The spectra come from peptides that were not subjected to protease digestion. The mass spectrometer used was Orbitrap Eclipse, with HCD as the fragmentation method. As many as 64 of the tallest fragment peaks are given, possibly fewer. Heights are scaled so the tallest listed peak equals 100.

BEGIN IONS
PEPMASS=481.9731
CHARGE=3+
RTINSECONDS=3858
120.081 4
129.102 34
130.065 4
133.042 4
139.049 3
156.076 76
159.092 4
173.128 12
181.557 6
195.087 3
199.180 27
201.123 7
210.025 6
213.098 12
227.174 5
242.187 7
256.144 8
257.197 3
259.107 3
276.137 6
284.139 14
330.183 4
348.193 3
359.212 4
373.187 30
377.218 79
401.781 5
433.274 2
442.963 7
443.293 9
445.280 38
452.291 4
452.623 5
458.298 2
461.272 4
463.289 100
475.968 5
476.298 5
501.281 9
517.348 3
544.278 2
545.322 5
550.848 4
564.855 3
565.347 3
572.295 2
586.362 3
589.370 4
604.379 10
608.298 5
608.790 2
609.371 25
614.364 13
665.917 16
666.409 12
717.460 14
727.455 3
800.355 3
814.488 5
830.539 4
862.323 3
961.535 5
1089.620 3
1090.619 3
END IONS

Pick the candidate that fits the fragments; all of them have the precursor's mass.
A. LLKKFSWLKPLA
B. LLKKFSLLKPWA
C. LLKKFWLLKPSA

Best fit: B
Tally of matched b and y ions: 9 for A, 14 for B and 7 for C.

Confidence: near certain, 99%
Fragment ions:
276.137  y2
373.187  y3
501.281  y4
614.364  y5
727.455  y6
814.488  y7
961.535  y8
545.322  y9^2+
609.371  y10^2+
665.917  y11^2+
227.174  b2
242.187  b4^2+
717.460  b6
830.539  b7
199.180  a2
475.968  prec-18^3+
476.298  prec-17^3+
348.193  FSL internal
461.272  FSLL internal
517.348  LKKF internal
120.081  immonium F
159.092  immonium W